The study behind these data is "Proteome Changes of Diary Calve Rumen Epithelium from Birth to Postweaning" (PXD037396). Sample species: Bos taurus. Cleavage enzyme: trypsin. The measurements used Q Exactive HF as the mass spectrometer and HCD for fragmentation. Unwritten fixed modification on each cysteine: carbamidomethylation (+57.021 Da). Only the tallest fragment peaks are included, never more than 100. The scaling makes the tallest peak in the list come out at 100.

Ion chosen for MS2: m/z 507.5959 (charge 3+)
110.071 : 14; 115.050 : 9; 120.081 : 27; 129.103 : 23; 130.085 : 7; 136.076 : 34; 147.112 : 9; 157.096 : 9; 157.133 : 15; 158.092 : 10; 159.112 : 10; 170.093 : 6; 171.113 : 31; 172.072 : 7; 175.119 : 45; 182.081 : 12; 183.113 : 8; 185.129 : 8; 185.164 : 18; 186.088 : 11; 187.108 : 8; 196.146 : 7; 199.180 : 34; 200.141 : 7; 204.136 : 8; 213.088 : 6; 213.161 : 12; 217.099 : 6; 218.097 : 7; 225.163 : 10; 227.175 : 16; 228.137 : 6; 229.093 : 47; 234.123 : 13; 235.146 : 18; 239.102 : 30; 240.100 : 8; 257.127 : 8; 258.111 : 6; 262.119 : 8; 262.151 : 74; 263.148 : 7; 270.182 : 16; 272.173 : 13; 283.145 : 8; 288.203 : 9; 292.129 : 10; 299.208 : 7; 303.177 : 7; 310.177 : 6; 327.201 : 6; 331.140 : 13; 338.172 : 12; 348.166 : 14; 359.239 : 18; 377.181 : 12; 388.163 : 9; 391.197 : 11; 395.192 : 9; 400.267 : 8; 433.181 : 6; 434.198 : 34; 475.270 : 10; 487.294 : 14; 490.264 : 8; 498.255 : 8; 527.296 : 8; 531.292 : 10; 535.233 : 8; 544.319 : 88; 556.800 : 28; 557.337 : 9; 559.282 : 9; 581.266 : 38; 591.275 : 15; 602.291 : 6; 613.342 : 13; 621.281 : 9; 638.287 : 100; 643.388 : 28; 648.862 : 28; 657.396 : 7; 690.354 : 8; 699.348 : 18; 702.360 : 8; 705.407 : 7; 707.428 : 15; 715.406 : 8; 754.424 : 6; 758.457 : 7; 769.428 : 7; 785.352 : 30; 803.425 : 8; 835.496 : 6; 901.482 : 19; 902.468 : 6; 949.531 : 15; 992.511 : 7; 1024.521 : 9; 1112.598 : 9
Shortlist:
  VYQTEEQVGQAIR | very high, 99%
Mods: none
Error: +1.8 ppm
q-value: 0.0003
Precursor neutral mass: 1519.766 Da
Annotation: 175.119 [y1], 288.203 [y2], 359.239 [y3], 487.294 [y4], 544.319 [y5], 643.388 [y6], 391.197 [b3], 621.281 [b5], 158.092 [y1-17], 527.296 [y5-17], 754.424 [y7-17], 235.146 [a2], 136.076 [imm(Y)]
Probable second peptide in the scan: GGNFGFGDSR, charge 2, m/z 507.22; its peaks: 115.050 [b2], 229.093 [b3], 262.151 [y2], 433.181 [b5], 434.198 [y4], 581.266 [y5], 638.287 [y6], 785.352 [y7]